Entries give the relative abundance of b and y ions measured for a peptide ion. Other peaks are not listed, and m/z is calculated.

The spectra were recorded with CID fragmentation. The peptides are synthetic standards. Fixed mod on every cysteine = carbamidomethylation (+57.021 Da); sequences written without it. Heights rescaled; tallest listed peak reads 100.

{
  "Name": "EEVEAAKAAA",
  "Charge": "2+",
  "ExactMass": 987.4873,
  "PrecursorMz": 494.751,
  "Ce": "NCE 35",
  "mz": [161.092, 232.129, 259.092, 316.174, 358.161, 360.224, 365.708, 414.709, 430.230, 431.261, 450.227, 487.203, 502.298, 558.241, 629.278, 631.341, 730.409, 757.373, 828.410, 899.447],
  "relInt": [11.5, 6.4, 16.7, 2.6, 12.8, 80.8, 35.9, 9.0, 3.8, 65.4, 100.0, 9.0, 47.4, 5.1, 21.8, 53.9, 26.9, 3.8, 14.1, 10.3],
  "ion": ["y2", "y3", "b2", "y7^2", "b3", "y4", "y8^2", "b8^2", "y9^2", "y5", "b9^2", "b4", "y6", "b5", "b6", "y7", "y8", "b7", "b8", "b9"]
}

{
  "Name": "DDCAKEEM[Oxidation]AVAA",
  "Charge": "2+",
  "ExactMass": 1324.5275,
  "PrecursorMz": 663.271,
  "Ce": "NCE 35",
  "mz": [462.129, 533.694, 548.244, 583.229, 590.224, 605.758, 618.747, 848.309, 995.344, 1066.382, 1165.450],
  "relInt": [2.0, 29.0, 1.0, 100.0, 7.0, 4.0, 94.0, 1.0, 2.0, 7.0, 16.0],
  "ion": ["b4", "b9^2", "y10^2", "b10^2", "b5", "y11^2", "b11^2", "b7", "b8", "b9", "b10"]
}

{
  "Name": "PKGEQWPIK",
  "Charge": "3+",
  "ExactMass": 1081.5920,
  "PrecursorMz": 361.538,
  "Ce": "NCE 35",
  "mz": [130.602, 142.092, 147.113, 179.128, 206.613, 226.155, 260.197, 270.642, 272.168, 283.176, 336.197, 357.250, 400.719, 412.219, 429.229, 468.751, 493.277, 540.278, 543.329, 671.388, 726.357],
  "relInt": [67.5, 1.3, 98.7, 32.5, 5.2, 13.0, 24.7, 11.7, 13.0, 5.2, 6.5, 1.3, 1.3, 100.0, 7.8, 31.2, 36.4, 24.7, 66.2, 2.6, 19.5],
  "ion": ["y2^2", "b3^2", "y1", "y3^2", "b4^2", "b2", "y2", "b5^2", "y4^2", "b3", "y5^2", "y3", "y6^2", "b4", "y7^2", "b8^2", "y8^2", "b5", "y4", "y5", "b6"]
}

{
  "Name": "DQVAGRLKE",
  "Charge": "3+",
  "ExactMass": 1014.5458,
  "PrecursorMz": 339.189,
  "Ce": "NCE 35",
  "mz": [148.060, 244.093, 273.174, 301.685, 314.164, 370.706, 386.737, 389.239, 414.198, 434.754, 450.767],
  "relInt": [6.0, 27.0, 2.0, 8.0, 52.0, 1.0, 100.0, 1.0, 3.0, 2.0, 4.0],
  "ion": ["y1", "b2", "y4^2", "y5^2", "b6^2", "b7^2", "y7^2", "y3", "b4", "b8^2", "y8^2"]
}

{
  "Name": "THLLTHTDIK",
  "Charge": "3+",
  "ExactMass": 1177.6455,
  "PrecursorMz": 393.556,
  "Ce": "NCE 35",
  "mz": [147.113, 239.114, 260.197, 352.198, 414.235, 460.235, 470.777, 476.271, 516.777, 539.306],
  "relInt": [3.0, 8.0, 41.0, 5.0, 1.0, 100.0, 10.0, 2.0, 3.0, 1.0],
  "ion": ["y1", "b2", "y2", "b3", "y7^2", "b8^2", "y8^2", "y4", "b9^2", "y9^2"]
}